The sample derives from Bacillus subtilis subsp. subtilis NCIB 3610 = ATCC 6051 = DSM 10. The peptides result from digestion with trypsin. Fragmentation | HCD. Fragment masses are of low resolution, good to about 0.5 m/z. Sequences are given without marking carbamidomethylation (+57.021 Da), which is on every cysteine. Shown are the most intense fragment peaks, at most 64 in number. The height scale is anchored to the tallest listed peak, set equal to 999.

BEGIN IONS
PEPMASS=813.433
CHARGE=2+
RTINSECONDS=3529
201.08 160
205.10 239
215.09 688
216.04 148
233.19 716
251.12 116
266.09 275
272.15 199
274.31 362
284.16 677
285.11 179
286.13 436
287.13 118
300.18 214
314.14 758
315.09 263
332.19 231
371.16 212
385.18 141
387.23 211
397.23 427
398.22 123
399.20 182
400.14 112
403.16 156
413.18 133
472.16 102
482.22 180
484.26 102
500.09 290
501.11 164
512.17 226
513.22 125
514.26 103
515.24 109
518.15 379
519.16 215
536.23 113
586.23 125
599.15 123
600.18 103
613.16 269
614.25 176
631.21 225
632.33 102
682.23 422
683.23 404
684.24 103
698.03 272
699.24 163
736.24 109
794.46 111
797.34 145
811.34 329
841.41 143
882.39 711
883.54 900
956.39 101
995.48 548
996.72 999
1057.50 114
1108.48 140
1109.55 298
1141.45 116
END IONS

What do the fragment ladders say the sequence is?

For precursor m/z 813.433 and charge 2+: neutral mass 1624.851 Da.

Series: y; read from: C-terminus; start: water plus a proton (19.018):
y2 284.16: +265.14 = a gap (could be H + K/Q, in either order)
y3 397.23: +113.07 = L/I
y4 512.17: +114.94 = D
y6 682.23: +170.06 = a gap (could be A + V, or G + L/I, in either order)
y7 811.34: +129.11 = E
y8 882.39: +71.05 = A
y9 995.48: +113.09 = L/I
y10 1108.48: +113.00 = L/I
Intact peptide (MH+) less the final y ion: 517.38 = a gap of unknown composition

b ladder (N-terminus first), start = proton (1.007):
b2 233.19: +232.18 = a gap (could be M + T, in either order)
b3 332.19: +99.00 = V
b4 403.16: +70.97 = A
b5 518.15: +114.99 = D
b6 631.21: +113.06 = L/I

Sequence with mass gaps: <gap 232.18>VADLLAE<gap 170.06>DL<gap 265.14>. L = Leu or Ile.

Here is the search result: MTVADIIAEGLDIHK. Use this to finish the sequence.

MT weighs 232.088, for the gap of 232.18.
GL weighs 170.106, for the gap of 170.06.
HK weighs 265.154, for the gap of 265.14.
Peptide mass: 1624.849 Da (calculated).

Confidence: high, 99%
Marked peaks:
314.14 b3-H2O
233.19 b2
882.39 y8
215.09 b2-H2O
284.16 y2
995.48 y9
397.23 y3
682.23 y6
518.15 b5
811.34 y7
500.09 b5-H2O
266.09 y2-H2O
613.16 b6-H2O
205.10 a2
332.19 b3
512.17 y4
631.21 b6
403.16 b4
797.34 b8-H2O
385.18 b4-H2O
1108.48 y10
398.22 y3 isotope
632.33 b6 isotope